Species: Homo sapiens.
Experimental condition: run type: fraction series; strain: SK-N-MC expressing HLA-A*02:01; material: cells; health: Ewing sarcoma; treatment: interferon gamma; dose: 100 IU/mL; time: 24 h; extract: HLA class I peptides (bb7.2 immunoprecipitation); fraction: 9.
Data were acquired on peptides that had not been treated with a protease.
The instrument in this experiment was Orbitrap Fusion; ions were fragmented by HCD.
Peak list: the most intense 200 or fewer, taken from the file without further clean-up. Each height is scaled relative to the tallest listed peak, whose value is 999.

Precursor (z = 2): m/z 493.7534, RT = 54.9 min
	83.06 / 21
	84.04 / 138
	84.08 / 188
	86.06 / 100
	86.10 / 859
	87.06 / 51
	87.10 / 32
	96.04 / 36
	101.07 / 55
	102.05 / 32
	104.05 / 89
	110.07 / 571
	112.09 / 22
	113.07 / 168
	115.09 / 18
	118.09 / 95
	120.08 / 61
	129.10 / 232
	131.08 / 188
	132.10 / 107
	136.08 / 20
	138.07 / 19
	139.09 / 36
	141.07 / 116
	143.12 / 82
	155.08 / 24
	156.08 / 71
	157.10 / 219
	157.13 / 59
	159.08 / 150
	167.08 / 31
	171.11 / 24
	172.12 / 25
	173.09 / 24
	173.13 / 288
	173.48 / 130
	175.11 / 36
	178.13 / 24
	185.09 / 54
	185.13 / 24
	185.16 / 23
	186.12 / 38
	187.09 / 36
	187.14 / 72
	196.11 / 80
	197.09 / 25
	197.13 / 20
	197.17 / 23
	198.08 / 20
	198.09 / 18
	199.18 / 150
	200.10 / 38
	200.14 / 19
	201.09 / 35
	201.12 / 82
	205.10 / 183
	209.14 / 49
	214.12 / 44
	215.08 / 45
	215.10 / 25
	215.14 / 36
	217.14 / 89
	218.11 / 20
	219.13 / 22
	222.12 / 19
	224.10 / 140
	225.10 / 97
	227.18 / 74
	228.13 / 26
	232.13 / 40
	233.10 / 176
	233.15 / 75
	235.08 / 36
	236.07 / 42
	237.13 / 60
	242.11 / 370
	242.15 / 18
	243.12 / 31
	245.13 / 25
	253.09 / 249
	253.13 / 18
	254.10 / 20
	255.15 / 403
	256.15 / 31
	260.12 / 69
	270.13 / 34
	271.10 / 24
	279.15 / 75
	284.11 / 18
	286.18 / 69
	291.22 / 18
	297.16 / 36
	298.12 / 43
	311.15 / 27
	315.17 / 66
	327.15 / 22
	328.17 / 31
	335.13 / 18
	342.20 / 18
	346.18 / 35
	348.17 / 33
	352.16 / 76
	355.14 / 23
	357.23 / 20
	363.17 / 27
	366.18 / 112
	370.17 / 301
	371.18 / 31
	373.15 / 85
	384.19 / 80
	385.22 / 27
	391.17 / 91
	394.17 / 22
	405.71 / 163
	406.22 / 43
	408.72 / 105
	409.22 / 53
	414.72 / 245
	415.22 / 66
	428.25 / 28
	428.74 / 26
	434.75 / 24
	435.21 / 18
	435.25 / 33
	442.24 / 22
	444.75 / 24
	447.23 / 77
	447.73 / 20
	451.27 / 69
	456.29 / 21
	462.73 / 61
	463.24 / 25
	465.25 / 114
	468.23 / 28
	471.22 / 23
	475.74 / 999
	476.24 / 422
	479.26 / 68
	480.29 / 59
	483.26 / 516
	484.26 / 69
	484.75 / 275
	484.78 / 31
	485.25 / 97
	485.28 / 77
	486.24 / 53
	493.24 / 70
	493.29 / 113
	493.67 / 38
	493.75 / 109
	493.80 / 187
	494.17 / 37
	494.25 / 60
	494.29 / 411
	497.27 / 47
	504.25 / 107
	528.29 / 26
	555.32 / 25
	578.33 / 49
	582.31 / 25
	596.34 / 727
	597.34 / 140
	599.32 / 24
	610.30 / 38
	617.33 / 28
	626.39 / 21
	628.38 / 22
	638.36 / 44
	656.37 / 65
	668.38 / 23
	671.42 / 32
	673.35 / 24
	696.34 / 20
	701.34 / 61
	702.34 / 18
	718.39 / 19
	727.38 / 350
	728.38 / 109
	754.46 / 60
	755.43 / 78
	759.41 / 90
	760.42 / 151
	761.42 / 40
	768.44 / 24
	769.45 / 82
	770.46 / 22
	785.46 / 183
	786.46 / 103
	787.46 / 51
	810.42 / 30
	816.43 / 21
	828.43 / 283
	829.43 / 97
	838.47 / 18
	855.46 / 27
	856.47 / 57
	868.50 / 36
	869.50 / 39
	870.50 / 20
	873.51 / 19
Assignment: GTTMIIDHV (70%); or GTTMILDHV (25%)
The sequence fits with Ile and with Leu.
Observed mass: 985.492 Da
What each peak is, assuming the first: 86.10 immonium L/I, 87.10 immonium L/I M+1, 104.05 immonium M, 110.07 immonium H, 118.09 y1, 131.08 a2, 141.07 b2-18, 159.08 b2, 199.18 internal II-28, 205.10 internal TM-28, 215.08 internal TM-18, 217.14 internal MI-28, 225.10 internal DH-28, 227.18 internal II, 232.13 a3, 233.10 internal TM, 237.13 y2-18, 242.11 b3-18, 243.12 b3-18 M+1, 245.13 internal MI, 253.09 internal DH, 254.10 internal DH M+1, 255.15 y2, 256.15 y2 M+1, 260.12 b3, 328.17 internal TMI-18, 342.20 internal IID, 346.18 internal TMI, 352.16 y3-18, 363.17 a4, 366.18 internal IDH, 370.17 y3, 371.18 y3 M+1, 373.15 b4-18, 391.17 b4, 405.71 y7-18^2+, 406.22 y7-18^2+ M+1, 414.72 y7^2+, 415.22 y7^2+ M+1, 435.21 b8^2+, 465.25 y8^2+, 479.26 internal IIDH, 483.26 y4, 484.26 y4 M+1, 484.75 prec-18^2+, 485.25 prec-18^2+ M+1, 486.24 b5-18, 493.75 prec^2+, 494.25 prec^2+ M+1, 504.25 b5, 578.33 y5-18, 596.34 y5, 597.34 y5 M+1, 599.32 b6-18, 617.33 b6, 727.38 y6, 728.38 y6 M+1, 810.42 y7-18, 828.43 y7, 829.43 y7 M+1
Looks chimeric with: SLNGRIINV, charge 2, m/z 493.29; its peaks: 201.12 b2, 315.17 b3, 528.29 b5, 671.42 y6, 754.46 b7, 785.46 y7, 868.50 b8